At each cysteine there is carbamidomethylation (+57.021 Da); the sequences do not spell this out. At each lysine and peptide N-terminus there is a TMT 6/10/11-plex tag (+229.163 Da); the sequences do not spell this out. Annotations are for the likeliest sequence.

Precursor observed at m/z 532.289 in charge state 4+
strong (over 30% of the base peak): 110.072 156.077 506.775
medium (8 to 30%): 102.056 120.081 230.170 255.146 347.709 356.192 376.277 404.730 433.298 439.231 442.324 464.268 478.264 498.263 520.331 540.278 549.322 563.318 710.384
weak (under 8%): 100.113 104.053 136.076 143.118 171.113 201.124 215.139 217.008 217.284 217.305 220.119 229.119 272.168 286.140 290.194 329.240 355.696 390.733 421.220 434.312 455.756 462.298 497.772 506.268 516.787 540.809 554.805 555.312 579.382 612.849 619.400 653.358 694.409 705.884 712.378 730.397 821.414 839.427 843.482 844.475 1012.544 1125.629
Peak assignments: {"329.240": "b1", "442.324": "b2", "579.382": "b3", "290.194": "b3(2+)", "390.733": "b5(2+)", "255.146": "y2-NH3", "102.056": "Imm-E", "104.053": "Imm-M", "110.072": "Imm-H", "230.170": "intact tag"}
Suggested sequence: VIHNSM[Oxidation]CIAEIDLIPR
Chance of being right: 90%
Modified residues: oxidation on M6; Monoisotopic mass: 2125.1227 Da; Backbone bonds with an ion: 4 of 15; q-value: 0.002; From protein: TGF-beta receptor type-1 (Tgfbr1, P80204); Residues: 61-76; Precursor neutral mass: 2125.127 Da; Order taken from the database: N4-S5, M6-R16
Likely co-fragmented peptide: DQGLSIMVSGK (3+, m/z 531.64): y1 376.277, y2 433.298, y3 520.331, y4 619.400, b5 730.397, b6 843.482

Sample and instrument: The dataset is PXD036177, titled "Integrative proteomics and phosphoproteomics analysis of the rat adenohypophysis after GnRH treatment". Origin (species): Rattus norvegicus. The sample: material: adenohypophysis; multiplexed conditions: negative control and GnRH (gonadorelin) treated. Protein digestion was performed with trypsin. The peptide ions were fragmented by HCD; the mass spectrometer was Q Exactive HF.